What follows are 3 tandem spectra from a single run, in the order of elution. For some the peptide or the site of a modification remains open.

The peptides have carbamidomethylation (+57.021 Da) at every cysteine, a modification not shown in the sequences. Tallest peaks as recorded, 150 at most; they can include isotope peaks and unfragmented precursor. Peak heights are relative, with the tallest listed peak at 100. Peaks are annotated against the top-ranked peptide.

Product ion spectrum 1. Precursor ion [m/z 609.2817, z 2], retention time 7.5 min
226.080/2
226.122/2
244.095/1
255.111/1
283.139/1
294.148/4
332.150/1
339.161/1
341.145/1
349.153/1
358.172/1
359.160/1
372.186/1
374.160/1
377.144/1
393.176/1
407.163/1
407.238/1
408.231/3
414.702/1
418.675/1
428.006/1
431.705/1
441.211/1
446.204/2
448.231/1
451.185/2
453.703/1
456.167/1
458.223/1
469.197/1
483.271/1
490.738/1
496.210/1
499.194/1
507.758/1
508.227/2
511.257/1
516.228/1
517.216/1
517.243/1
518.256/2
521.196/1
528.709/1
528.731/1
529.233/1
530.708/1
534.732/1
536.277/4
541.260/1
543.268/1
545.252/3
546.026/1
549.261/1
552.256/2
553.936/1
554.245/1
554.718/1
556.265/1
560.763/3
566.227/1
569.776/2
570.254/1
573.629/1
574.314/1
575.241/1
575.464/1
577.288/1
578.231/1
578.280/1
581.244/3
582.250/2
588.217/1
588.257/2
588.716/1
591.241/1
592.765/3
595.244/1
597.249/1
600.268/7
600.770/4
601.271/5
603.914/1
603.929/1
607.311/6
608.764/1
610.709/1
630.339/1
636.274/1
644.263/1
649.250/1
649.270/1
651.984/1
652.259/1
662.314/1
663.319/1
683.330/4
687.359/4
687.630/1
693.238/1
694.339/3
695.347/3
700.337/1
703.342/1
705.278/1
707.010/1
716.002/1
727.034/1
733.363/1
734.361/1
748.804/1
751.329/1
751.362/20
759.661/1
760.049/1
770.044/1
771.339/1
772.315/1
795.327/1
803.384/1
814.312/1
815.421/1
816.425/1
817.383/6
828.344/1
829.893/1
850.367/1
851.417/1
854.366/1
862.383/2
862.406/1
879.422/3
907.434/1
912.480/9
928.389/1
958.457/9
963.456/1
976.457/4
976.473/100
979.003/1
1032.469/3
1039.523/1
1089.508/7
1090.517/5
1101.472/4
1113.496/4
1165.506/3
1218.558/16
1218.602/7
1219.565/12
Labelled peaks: no ion series assigned
What it could be: not identified
Observed mass: 1216.549 Da

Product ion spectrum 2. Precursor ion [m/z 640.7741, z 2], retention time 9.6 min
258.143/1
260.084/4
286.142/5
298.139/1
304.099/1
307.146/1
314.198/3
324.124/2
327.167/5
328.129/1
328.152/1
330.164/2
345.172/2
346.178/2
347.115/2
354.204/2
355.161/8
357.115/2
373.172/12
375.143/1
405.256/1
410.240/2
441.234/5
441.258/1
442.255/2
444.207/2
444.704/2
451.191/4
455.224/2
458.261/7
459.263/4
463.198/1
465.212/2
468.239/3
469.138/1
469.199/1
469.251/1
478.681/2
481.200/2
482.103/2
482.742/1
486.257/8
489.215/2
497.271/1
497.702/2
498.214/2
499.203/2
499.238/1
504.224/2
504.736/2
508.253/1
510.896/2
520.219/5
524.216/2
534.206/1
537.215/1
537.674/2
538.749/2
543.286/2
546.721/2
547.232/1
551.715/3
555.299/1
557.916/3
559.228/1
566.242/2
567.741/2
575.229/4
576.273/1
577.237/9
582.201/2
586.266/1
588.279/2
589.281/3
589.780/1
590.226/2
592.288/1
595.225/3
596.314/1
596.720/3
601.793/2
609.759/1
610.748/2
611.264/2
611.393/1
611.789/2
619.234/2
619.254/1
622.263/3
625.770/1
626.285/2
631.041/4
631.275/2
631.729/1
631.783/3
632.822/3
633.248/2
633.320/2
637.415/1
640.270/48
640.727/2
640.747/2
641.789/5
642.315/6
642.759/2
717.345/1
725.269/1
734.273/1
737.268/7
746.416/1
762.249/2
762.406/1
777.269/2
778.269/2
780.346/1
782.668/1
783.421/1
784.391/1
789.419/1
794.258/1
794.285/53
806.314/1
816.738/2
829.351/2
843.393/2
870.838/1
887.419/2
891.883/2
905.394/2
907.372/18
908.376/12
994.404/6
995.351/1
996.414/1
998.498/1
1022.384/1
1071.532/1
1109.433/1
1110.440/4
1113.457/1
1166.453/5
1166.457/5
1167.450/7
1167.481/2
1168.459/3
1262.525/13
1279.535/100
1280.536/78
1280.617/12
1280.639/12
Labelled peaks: no ion series assigned
What it could be: not identified
Observed mass: 1279.534 Da

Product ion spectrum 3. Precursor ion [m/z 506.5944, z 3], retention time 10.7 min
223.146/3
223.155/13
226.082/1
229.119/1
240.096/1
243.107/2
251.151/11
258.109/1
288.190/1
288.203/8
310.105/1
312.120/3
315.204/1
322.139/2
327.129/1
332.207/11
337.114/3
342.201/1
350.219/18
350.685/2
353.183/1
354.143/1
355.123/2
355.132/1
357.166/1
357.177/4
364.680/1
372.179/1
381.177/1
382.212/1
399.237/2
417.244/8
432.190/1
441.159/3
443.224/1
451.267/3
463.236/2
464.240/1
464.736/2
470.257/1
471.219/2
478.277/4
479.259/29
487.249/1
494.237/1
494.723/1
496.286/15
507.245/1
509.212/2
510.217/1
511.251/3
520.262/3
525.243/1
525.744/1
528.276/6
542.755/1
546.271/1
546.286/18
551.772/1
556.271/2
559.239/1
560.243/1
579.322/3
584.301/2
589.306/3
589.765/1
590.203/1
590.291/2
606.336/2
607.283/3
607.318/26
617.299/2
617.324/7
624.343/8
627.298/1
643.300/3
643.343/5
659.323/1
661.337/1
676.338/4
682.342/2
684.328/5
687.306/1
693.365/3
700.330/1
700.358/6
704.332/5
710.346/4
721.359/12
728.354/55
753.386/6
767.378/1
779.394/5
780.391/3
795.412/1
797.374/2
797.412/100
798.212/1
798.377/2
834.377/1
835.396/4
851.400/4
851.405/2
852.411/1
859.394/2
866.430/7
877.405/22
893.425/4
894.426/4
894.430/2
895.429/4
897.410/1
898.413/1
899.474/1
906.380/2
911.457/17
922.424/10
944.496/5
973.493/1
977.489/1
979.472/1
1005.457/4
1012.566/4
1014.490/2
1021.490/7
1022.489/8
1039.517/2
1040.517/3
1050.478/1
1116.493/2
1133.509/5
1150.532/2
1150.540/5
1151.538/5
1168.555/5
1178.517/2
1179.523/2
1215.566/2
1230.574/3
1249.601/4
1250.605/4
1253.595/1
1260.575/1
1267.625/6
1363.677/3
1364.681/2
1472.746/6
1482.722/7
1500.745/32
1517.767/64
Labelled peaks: no ion series assigned
What it could be: unknown
Observed mass: 1516.761 Da

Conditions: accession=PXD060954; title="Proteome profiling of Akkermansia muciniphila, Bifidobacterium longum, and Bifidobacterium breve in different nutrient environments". Origin (species): Akkermansia muciniphila ATCC BAA-835. Recorded for this sample: strain: ATCC BAA-835; treatment: monoculture; medium: BHI base medium; material: cell pellet; time: 24 h. Digestion: trypsin. The spectra were recorded on timsTOF Pro.